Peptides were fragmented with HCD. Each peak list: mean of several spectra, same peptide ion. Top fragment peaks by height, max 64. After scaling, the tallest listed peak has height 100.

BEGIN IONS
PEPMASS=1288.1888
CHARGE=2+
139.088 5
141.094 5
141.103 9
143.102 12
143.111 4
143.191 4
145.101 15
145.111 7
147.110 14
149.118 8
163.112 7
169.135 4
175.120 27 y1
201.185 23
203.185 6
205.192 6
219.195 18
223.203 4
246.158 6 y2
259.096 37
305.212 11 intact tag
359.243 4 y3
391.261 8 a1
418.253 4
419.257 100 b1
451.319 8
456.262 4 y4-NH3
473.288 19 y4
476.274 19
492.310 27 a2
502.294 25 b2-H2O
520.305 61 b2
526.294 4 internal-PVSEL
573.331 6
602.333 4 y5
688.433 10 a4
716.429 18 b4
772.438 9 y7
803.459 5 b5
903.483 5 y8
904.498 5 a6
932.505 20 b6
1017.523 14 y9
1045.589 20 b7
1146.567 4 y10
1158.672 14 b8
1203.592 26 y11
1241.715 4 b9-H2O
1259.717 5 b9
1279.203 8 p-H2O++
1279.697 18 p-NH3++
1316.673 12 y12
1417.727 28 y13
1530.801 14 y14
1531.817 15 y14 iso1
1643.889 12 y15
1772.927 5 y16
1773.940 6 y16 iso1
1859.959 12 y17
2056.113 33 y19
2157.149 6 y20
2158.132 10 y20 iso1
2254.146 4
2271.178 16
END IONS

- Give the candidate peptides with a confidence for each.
  (+304.21)-NTPVSELITLGENMGLENLAR, probability 99%

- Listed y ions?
  y1, y2, y3, y4, y5, y7, y8, y9, y10, y11, y12, y13, y14, y15, y16, y17, y19 and y20.

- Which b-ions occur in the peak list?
  b1, b2, b4, b5, b6, b7, b8 and b9.

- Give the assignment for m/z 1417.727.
  The peak at m/z 1417.727 is the ion y13, which here means the last 13 residues (TLGENMGLENLAR), charge 1+.